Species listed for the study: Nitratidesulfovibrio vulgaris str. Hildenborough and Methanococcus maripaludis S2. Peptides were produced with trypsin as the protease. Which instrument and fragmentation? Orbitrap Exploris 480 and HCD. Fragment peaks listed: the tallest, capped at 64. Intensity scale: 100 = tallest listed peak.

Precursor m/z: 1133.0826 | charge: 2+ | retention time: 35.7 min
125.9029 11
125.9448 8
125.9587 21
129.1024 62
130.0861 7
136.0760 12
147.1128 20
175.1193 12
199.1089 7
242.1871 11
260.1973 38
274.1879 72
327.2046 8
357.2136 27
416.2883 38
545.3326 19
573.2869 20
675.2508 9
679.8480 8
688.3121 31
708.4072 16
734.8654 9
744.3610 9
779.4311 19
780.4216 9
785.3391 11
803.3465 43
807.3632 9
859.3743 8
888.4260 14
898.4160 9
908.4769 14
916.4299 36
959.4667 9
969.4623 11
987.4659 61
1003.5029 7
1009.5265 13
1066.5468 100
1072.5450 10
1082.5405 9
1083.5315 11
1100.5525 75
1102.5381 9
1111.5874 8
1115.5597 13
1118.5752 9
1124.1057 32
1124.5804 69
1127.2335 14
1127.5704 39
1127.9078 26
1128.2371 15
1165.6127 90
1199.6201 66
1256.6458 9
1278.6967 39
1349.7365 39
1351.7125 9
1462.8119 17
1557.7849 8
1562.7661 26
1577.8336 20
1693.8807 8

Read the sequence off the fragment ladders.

Precursor m/z 1133.0826, charge 2+, neutral mass 2264.151 Da.

Reading the y ions from the C-terminus, with water plus a proton (19.018) as the start:
y1 147.1128: +128.0950 = K
y2 260.1973: +113.0845 = L/I
y ion 416.2883: +156.0910 = a gap that fits R, or G + V (order open)
y ion 545.3326: +129.0443 = E
y ion 779.4311: +234.0985 = a gap that fits A + Y, or F + S, or H + P (order open)
y ion 908.4769: +129.0458 = E
y ion 1009.5265: +101.0496 = T
y ion 1066.5468: +57.0203 = G
y ion 1165.6127: +99.0659 = V
y ion 1278.6967: +113.0840 = L/I
y ion 1349.7365: +71.0398 = A
y ion 1462.8119: +113.0754 = L/I
y ion 1577.8336: +115.0217 = D
Taking the last y ion from MH+ leaves 687.32 = residues left unassigned

b series (read from the N-terminus; start 1.007, a proton):
b2 242.1871: +241.1798 = a gap that fits K + L/I (order open)
b3 357.2136: +115.0265 = D
b5 573.2869: +216.0733 = a gap that fits C + L/I, or D + T, or E + S (order open)
b6 688.3121: +115.0252 = D
b7 803.3465: +115.0344 = D
b8 916.4299: +113.0834 = L/I
b9 987.4659: +71.0360 = A
b10 1100.5525: +113.0866 = L/I
b11 1199.6201: +99.0676 = V
b12 1256.6458: +57.0257 = G
b ion 1557.7849: +301.1391 = residues left unassigned

Given the precursor mass, the b ion at 1557.7849 and the y ion at 779.4311 break bonds that are 71.05 apart: A
Given the precursor mass, the b ion at 1557.7849 and the y ion at 545.3326 break bonds that are 163.05 apart: Y

Together the steps give [241.1798 Da]D[216.0733 Da]DDLALVGTEAYE[156.0910 Da]LK, with each open stretch written as its mass. I and L are not distinguished.

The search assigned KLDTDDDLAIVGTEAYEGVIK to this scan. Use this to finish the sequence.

KL accounts for the 241.1798 gap (calc. 241.179).
TD accounts for the 216.0733 gap (calc. 216.075).
GV accounts for the 156.0910 gap (calc. 156.090).
Its calculated mass is 2264.142 Da, and the precursor gives 2264.151.

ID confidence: confident
Annotation: 1066.5468 is y10, 1165.6127 is y11, 1100.5525 is b10, 1124.5804 is precursor-NH3 2+, 1199.6201 is b11, 129.1024 is y1-H2O, 987.4659 is b9, 803.3465 is b7, 1349.7365 is y13, 1278.6967 is y12, 416.2883 is y4, 260.1973 is y2, 916.4299 is b8, 688.3121 is b6, 357.2136 is b3, 147.1128 is y1, 1577.8336 is y15, 573.2869 is b5, 545.3326 is y5, 779.4311 is y7, 1462.8119 is y14, 908.4769 is y8, 1009.5265 is y9, 136.0760 is imm. Y, 242.1871 is b2, 1083.5315 is b10-NH3, 785.3391 is b7-H2O, 969.4623 is b9-H2O, 959.4667 is a9, 780.4216 is y15-H2O 2+, 898.4160 is b8-H2O, 1256.6458 is b12, 734.8654 is b14-H2O 2+, 1082.5405 is b10-H2O, 1557.7849 is b15, 130.0861 is y1-NH3